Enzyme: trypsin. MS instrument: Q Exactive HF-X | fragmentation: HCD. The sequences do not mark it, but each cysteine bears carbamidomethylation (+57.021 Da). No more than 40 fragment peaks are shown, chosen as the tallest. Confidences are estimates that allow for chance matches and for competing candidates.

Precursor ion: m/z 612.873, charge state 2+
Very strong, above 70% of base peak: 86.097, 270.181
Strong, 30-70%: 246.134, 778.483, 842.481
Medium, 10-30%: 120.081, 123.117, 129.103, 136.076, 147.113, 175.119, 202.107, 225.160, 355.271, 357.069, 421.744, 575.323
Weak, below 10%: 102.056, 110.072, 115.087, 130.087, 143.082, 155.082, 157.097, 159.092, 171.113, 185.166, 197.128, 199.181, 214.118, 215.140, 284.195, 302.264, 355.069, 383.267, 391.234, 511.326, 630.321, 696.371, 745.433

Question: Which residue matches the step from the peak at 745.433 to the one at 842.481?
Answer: A gap of 97.048 fits proline (P), residue mass 97.053.

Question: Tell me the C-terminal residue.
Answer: Lysine, i.e. K.

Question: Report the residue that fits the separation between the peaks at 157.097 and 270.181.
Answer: Gap: 113.084 | Match: leucine or isoleucine (L/I) | Residue mass: 113.084

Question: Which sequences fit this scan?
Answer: VGLLPGLPM(+15.99)ALK, 0.99

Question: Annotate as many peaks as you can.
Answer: imm(L/I) = 86.097; a2 = 129.103; y1-17 = 130.087; y1 = 147.113; internal-PG = 155.082; b2 = 157.097; internal-GL = 171.113; b3 = 270.181; internal-GLL = 284.195; a4 = 355.271; b4 = 383.267; y8^2 = 421.744; y5-64 = 511.326; y5 = 575.323; y7 = 745.433; y8-64 = 778.483; y8 = 842.481

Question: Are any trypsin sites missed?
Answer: No missed sites.

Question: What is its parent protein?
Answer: Plastid lipid-associated protein/fibrillin conserved domain-containing protein (Esi_0077_0002, D8LSU5), residues 154 to 165.

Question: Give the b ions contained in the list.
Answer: b2, b3 and b4.

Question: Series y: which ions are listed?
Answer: y1, y5, y7 and y8.